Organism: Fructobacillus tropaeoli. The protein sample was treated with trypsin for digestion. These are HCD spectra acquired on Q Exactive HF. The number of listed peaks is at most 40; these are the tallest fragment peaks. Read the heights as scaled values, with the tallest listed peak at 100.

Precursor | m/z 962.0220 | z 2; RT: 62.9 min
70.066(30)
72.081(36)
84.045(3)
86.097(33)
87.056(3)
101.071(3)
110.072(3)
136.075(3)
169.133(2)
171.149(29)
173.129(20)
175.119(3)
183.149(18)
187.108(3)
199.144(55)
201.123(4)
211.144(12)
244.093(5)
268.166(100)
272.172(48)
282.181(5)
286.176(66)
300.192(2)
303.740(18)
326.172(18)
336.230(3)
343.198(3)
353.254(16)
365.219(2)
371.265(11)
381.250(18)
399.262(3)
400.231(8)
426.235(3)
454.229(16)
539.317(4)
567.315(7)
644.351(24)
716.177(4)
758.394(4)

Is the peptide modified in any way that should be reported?
No modifications to list.

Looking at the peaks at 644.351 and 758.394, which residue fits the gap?
Observed difference: 114.043. Matching residue: asparagine (N). Residue mass: 114.043.

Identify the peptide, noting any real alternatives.
VVSIPLDQIEANPFQPR (very high, 99%)

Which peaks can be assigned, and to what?
175.119 [y1], 272.172 [y2], 400.231 [y3], 644.351 [y5], 758.394 [y6], 199.144 [b2], 286.176 [b3], 399.262 [b4], 268.166 [b3-H2O], 381.250 [b4-H2O], 171.149 [a2], 371.265 [a4], 173.129 [internal SI-CO], 183.149 [internal IP-CO], 187.108 [internal VS], 201.123 [internal SI], 211.144 [internal IP], 244.093 [internal DQ], 282.181 [internal VSI-H2O], 300.192 [internal VSI], 326.172 [internal PLD], 454.229 [internal PLDQ], 567.315 [internal PLDQI], 70.066 [Imm-P], 72.081 [Imm-V], 84.045 [Imm-E-H2O], 86.097 [Imm-L/I], 87.056 [Imm-N], 101.071 [Imm-Q]

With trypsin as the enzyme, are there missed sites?
Zero.

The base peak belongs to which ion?
The peak at m/z 268.166 is the ion b3-H2O, which here means the first 3 residues (VVS), charge 1+ after loss of water.